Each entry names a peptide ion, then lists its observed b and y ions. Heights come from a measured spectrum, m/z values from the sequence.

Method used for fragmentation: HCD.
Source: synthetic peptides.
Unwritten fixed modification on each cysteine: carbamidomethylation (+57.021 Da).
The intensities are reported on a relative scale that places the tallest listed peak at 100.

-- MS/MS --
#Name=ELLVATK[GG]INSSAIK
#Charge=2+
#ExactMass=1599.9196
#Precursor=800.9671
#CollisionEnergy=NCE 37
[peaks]
147.1128   11 (y1+)
243.1339   100 (b2+)
260.1969   8 (y2+)
331.2340   4 (y3+)
356.2180   35 (b3+)
418.2660   7 (y4+)
455.2864   4 (b4+)
487.7851   3 (y8++)
505.2980   13 (y5+)
526.3235   1 (b5+)
538.3090   5 (y9++)
573.8275   1 (y10++)
619.3409   33 (y6+)
732.4250   29 (y7+)
974.5629   13 (y8+)
1075.6106   20 (y9+)
1146.6477   35 (y10+)
1245.7162   11 (y11+)
1358.8002   3 (y12+)

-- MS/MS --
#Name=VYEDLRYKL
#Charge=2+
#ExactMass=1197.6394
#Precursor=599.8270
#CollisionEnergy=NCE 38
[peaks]
132.1019   3 (y1+)
260.1969   7 (y2+)
263.1390   13 (b2+)
423.2602   4 (y3+)
468.7611   2 (y7++)
507.2086   1 (b4+)
550.2928   3 (y8++)
579.3613   20 (y4+)
692.4454   100 (y5+)
776.3937   4 (b6+)
807.4723   36 (y6+)
936.5149   65 (y7+)
1067.5520   2 (b8+)
1099.5782   39 (y8+)

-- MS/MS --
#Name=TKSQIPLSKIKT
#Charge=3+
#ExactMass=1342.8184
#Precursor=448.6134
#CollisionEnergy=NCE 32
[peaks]
120.0655   14 (y1+)
223.1239   2 (b4++)
230.1499   27 (b2+)
248.1605   20 (y2+)
288.6894   3 (y5++)
317.1819   4 (b3+)
328.1923   5 (b6++)
361.2445   7 (y3+)
393.7578   38 (y7++)
445.2405   45 (b4+)
450.2999   2 (y8++)
489.3395   8 (y4+)
557.8452   4 (y10++)
558.3246   32 (b5+)
576.3715   48 (y5+)
621.8926   6 (y11++)
655.3774   4 (b6+)
689.4556   21 (y6+)
786.5084   100 (y7+)
899.5924   8 (y8+)

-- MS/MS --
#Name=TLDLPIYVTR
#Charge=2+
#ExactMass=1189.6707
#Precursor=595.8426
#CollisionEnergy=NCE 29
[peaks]
175.1190   1 (y1+)
215.1390   23 (b2+)
276.1666   2 (y2+)
330.1660   60 (b3+)
374.7213   9 (y6++)
375.2350   3 (y3+)
431.2633   3 (y7++)
443.2500   4 (b4+)
538.2984   6 (y4+)
651.3824   4 (y5+)
748.4352   100 (y6+)
861.5193   14 (y7+)
976.5462   61 (y8+)

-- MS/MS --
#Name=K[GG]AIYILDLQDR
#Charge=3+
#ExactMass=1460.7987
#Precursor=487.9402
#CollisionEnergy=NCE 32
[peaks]
175.1190   13 (y1+)
266.1479   3 (y4++)
290.1459   8 (y2+)
314.1823   6 (b2+)
380.2034   2 (y6++)
418.2045   34 (y3+)
427.2664   22 (b3+)
531.2885   47 (y4+)
590.3297   53 (b4+)
646.3155   100 (y5+)
703.4138   60 (b5+)
759.3995   39 (y6+)
816.4978   3 (b6+)
872.4836   4 (y7+)
931.5247   7 (b7+)
1035.5470   2 (y8+)

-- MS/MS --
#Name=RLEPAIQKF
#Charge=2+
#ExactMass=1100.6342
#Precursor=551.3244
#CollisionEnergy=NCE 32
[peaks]
166.0863   5 (y1+)
248.6475   1 (b4++)
270.1924   2 (b2+)
284.1661   1 (b5++)
294.1812   38 (y2+)
340.7081   2 (b6++)
399.2350   21 (b3+)
422.2398   4 (y3+)
496.2878   2 (b4+)
567.3250   67 (b5+)
680.4090   89 (b6+)
703.4138   4 (y6+)
808.4676   100 (b7+)
936.5625   5 (b8+)

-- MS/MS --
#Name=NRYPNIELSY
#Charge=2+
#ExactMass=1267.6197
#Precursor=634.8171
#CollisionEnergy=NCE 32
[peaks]
182.0812   35 (y1+)
269.1132   46 (y2+)
271.1513   6 (b2+)
323.1588   5 (b5++)
379.7008   7 (b6++)
382.1973   2 (y3+)
434.2146   9 (b3+)
444.2221   7 (b7++)
500.7642   2 (b8++)
531.2674   2 (b4+)
544.2802   3 (b9++)
645.3104   38 (b5+)
758.3944   30 (b6+)
887.4370   100 (b7+)
1000.5211   26 (b8+)
1087.5531   6 (b9+)

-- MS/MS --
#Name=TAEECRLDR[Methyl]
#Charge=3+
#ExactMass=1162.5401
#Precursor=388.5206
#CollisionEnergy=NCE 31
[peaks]
173.0921   19 (b2+)
189.1346   30 (y1+)
287.1770   3 (y4++)
304.1616   7 (y2+)
367.1923   37 (y5++)
417.2456   10 (y3+)
431.7136   29 (y6++)
496.2349   100 (y7++)
531.7535   93 (y8++)

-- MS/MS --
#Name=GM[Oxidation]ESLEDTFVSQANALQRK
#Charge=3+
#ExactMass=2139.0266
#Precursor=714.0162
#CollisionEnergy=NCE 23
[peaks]
205.0641   36 (b2+)
334.1067   18 (b3+)
421.1388   9 (b4+)
508.2858   2 (y9++)
534.2228   6 (b5+)
557.8200   1 (y10++)
631.3542   4 (y11++)
663.2654   2 (b6+)
681.8781   7 (y12++)
739.3915   22 (y13++)
803.9128   56 (y14++)
860.4548   35 (y15++)
903.9709   60 (y16++)
968.4922   100 (y17++)
1015.5643   2 (y9+)

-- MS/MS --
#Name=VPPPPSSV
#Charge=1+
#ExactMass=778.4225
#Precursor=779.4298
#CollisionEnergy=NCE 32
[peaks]
197.1284   12 (b2+)
294.1812   7 (b3+)
389.2031   10 (y4+)
391.2340   5 (b4+)
486.2558   65 (y5+)
583.3086   100 (y6+)
662.3508   3 (b7+)
680.3614   78 (y7+)